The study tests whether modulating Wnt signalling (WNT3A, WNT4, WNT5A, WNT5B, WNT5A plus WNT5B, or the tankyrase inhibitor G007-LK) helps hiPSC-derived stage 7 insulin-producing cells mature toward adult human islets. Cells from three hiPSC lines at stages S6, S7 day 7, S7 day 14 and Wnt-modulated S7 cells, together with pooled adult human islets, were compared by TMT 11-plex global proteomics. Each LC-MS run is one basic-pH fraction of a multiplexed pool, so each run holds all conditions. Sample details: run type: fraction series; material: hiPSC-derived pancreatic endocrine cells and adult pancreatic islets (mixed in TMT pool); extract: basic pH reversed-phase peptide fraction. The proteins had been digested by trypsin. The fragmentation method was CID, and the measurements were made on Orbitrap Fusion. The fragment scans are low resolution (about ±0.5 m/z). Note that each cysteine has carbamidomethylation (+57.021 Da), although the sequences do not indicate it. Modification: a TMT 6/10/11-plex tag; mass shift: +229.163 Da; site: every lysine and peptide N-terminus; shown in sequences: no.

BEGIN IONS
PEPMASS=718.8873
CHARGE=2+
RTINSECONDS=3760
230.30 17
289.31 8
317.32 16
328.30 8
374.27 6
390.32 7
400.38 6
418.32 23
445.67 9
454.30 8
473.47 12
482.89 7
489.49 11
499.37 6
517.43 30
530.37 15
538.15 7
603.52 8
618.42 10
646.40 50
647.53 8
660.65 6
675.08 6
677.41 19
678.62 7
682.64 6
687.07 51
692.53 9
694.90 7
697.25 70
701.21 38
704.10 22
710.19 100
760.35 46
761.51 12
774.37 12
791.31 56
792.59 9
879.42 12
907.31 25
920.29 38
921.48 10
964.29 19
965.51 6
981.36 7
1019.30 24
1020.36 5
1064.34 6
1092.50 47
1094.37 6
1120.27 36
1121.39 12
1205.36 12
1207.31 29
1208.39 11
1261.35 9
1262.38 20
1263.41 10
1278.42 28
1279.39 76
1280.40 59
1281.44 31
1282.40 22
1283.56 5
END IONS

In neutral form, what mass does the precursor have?
Using (m/z − 1.00728) × 2, the mass is 1435.760 Da.

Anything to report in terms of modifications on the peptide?
No, none to report.

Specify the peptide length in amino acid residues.
The peptide is 11 residues long.

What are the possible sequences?
STVENFGQLGR (prob. 99%)

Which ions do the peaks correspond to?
[(530.37, "y5"), (677.41, "y6 +F"), (791.31, "y7 +N"), (920.29, "y8 +E"), (1019.30, "y9 +V"), (1120.27, "y10 +T"), (317.32, "b1 +S"), (418.32, "b2 +T"), (517.43, "b3 +V"), (646.40, "b4 +E"), (760.35, "b5 +N"), (907.31, "b6 +F"), (964.29, "b7 +G"), (1092.50, "b8 +Q"), (1205.36, "b9 +L"), (1262.38, "b10 +G"), (328.30, "y3-NH3"), (774.37, "y7-NH3"), (400.38, "b2-H2O"), (499.37, "b3-H2O"), (289.31, "a1"), (390.32, "a2"), (879.42, "a6"), (710.19, "precursor-H2O^2+"), (647.53, "b4 iso1"), (761.51, "b5 iso1"), (921.48, "y8 iso1"), (1020.36, "y9 iso1"), (1121.39, "y10 iso1"), (1263.41, "b10 iso1")]

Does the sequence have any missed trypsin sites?
There are none.

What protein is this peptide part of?
Nucleolar pre-ribosomal-associated protein 1 (URB1, O60287), residues 937 to 947.

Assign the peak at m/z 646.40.
Ion: b4. m/z: 646.40. Corresponds to the first 4 residues (STVE), charge 1+.

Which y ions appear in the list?
y5, y6, y7, y8, y9 and y10.